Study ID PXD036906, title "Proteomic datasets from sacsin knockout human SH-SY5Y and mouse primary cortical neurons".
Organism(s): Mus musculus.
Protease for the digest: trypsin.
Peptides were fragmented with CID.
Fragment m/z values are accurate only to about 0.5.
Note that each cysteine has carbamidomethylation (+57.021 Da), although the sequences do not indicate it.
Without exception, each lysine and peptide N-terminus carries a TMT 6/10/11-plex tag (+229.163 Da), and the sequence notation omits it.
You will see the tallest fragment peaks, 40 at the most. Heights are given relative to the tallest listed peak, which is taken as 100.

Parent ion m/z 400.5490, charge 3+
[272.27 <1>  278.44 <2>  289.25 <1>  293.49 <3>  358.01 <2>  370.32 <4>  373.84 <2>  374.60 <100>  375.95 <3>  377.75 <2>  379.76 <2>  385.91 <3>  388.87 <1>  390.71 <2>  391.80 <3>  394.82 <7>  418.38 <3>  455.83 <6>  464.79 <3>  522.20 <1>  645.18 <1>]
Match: LTSGGHENR (90%)
Molecular formula: C46[13C]4H83N16[15N]O17; Explained intensity: 8%; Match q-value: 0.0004; From protein: WD repeat-containing protein 43 (Wdr43, Q6ZQL4); Residues: 120-128; Measured neutral mass: 1198.625 Da; Order not fixed by the main ion series: L1-H6, E7-R9
Fragment assignments:
m/z 391.80: b6(2+)
m/z 394.82: precursor-H2O(3+)
m/z 418.38: y3